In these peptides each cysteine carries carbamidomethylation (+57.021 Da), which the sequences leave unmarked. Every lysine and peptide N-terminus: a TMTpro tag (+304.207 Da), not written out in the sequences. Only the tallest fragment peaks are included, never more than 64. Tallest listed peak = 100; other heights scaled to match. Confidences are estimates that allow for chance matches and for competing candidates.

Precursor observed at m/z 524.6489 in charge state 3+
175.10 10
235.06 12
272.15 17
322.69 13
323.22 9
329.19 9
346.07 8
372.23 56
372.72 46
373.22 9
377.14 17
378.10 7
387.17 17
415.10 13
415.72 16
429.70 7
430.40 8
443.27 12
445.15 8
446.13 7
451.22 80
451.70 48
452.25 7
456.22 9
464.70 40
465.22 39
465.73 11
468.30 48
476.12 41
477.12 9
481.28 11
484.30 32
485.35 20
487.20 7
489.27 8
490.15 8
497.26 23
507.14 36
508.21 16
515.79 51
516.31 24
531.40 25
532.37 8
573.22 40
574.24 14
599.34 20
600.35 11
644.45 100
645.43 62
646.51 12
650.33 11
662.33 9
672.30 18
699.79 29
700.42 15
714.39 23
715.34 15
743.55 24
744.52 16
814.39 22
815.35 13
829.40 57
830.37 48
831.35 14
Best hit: LLIVDDDPLVR
Confidence: toss-up
Alternative assignments: LLLVDDDPLVR, toss-up
Leucine and isoleucine cannot be told apart here.
Measured neutral mass: 1570.925 Da
Assigned peaks for the first candidate: y1 = 175.10 | y3 = 387.17 | y4 = 484.30 | y5 = 599.34 | y6 = 714.39 | y7 = 829.40 | y8(2+) = 464.70 | b2 = 531.40 | b3 = 644.45 | b4 = 743.55 | b5(2+) = 429.70 | b6(2+) = 487.20 | b9(2+) = 650.33 | b2 13C = 532.37

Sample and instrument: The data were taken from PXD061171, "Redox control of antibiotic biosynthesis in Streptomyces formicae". Source organism: Streptomyces formicae. Experimental condition: material: whole-cell biomass; medium: SFM agar; time: 5 days growth. The peptides come from proteins digested with trypsin. Instrument: Orbitrap Eclipse, CID. MS2 resolution: low (0.5 m/z tolerance).